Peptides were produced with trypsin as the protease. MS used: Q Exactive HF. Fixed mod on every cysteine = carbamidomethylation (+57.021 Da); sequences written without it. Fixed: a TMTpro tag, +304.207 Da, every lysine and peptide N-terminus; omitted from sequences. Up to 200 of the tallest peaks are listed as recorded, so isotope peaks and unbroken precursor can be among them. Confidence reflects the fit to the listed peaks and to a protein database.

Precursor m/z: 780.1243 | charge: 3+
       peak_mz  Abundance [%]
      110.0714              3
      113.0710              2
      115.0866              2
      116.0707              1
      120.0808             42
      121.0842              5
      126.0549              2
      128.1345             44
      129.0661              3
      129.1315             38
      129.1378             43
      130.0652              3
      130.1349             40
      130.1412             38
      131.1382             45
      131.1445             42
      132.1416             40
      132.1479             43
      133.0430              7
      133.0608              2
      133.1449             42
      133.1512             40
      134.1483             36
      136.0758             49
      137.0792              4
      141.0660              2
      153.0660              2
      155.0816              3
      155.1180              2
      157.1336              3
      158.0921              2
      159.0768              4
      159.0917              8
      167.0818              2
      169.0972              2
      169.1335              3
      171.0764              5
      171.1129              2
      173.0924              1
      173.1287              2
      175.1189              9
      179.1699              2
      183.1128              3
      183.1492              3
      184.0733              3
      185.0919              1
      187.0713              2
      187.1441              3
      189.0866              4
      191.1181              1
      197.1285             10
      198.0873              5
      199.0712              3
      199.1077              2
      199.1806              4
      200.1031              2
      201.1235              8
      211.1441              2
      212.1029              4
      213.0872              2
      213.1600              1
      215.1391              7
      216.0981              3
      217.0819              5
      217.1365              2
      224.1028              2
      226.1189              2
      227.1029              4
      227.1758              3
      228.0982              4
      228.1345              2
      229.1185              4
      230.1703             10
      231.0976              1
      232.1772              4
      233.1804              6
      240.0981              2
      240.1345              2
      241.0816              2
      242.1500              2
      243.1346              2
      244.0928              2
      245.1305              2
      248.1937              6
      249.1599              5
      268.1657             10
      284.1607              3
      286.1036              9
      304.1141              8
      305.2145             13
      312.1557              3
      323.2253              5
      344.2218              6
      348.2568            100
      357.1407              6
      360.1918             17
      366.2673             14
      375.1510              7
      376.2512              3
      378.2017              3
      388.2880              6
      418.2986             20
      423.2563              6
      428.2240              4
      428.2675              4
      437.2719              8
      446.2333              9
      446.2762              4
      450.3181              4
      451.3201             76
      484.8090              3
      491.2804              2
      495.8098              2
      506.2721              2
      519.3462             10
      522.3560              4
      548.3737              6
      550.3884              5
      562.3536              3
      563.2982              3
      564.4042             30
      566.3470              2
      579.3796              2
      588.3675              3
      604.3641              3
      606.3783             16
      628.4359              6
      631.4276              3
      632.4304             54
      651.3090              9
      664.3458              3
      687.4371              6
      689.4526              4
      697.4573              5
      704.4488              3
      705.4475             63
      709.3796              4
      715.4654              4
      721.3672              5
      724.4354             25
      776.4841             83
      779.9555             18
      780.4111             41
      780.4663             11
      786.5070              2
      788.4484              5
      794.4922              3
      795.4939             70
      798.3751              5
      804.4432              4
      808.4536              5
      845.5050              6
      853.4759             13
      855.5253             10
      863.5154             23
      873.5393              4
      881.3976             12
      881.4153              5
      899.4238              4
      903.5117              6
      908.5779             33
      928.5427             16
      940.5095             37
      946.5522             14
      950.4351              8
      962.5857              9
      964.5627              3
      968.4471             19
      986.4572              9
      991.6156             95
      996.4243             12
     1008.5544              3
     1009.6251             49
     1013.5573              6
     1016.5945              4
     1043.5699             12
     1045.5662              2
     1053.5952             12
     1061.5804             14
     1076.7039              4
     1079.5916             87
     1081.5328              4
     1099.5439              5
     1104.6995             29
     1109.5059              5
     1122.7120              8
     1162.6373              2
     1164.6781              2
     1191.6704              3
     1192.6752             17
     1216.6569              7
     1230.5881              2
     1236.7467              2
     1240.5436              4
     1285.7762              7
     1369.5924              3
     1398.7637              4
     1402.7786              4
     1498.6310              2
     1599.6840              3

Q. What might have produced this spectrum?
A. TLIYITLYISECLK (prob. 98%)

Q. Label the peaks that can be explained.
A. b6-H2O+ at 991.6156, y1+ at 451.3201, b4+ at 795.4939, b3+ at 632.4304, b6+ at 1009.6251, Y immonium at 136.0758, reporter at 131.1382, reporter at 128.1345, reporter at 132.1479, reporter at 129.1378, reporter at 131.1445, reporter at 133.1449, reporter at 130.1349, reporter at 132.1416, reporter at 133.1512, reporter at 129.1315, reporter at 130.1412, y5+ at 940.5095, reporter at 134.1483, b5+ at 908.5779, y2+ at 564.4042, b7-H2O+ at 1104.6995, y3+ at 724.4354, int(YIT-H2O) at 360.1918, y4+ at 853.4759, cleaved tag at 305.2145, y6+ at 1053.5952, b2+ at 519.3462, b7+ at 1122.7120, C(cam) immonium at 133.0430, b8+ at 1285.7762, y7+ at 1216.6569, Y immonium 13C at 137.0792, int(YIT) at 378.2017

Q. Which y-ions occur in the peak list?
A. y1, y2, y3, y4, y5, y6 and y7.